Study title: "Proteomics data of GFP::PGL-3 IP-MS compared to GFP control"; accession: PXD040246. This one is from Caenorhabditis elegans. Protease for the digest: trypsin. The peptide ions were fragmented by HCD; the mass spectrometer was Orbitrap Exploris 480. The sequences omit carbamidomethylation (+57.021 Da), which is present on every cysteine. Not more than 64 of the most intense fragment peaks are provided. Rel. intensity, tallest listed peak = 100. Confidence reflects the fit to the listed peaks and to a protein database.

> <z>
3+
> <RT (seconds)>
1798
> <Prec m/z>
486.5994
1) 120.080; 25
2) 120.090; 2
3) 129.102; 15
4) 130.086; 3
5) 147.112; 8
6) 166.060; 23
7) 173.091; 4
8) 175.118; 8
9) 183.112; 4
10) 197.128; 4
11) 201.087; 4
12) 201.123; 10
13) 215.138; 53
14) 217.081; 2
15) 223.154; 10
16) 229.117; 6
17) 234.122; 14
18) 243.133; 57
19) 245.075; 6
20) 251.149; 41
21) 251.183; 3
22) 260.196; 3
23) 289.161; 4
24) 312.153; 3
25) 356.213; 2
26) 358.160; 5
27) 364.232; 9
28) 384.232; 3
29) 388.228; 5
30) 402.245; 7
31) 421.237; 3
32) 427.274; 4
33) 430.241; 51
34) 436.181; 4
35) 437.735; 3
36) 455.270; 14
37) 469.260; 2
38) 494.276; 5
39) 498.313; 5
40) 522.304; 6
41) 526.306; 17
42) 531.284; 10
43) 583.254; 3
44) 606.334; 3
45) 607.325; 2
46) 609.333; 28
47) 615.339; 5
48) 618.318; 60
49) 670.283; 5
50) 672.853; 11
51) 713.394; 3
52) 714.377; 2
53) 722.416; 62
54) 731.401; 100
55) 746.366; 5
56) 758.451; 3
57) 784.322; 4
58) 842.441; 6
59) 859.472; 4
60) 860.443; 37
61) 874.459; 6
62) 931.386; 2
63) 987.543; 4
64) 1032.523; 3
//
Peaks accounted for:
mz,ion
147.11,y1+
260.20,y2+
746.37,y6+
874.46,y7+
437.74,y7++
987.54,y8+
494.28,y8++
615.34,y10++
672.85,y11++
229.12,b2+
358.16,b3+
421.24,b7++
129.10,y1-H2O+
130.09,y1-NH3+
606.33,y10-H2O++
201.12,a2+
Rank 1: LDELLKENNELK
Reliability: 0.90
Alternative assignments: none found
Molecular formula: C63H108N16O23 | Monoisotopic mass: 1456.7773 Da | Error: -0.7 ppm | Matched intensity: 12% | Protein match: Putative transcription factor egl-18 (egl-18, G5EGF4) | Species: Caenorhabditis elegans | Residues whose order the peaks leave open: N8-E10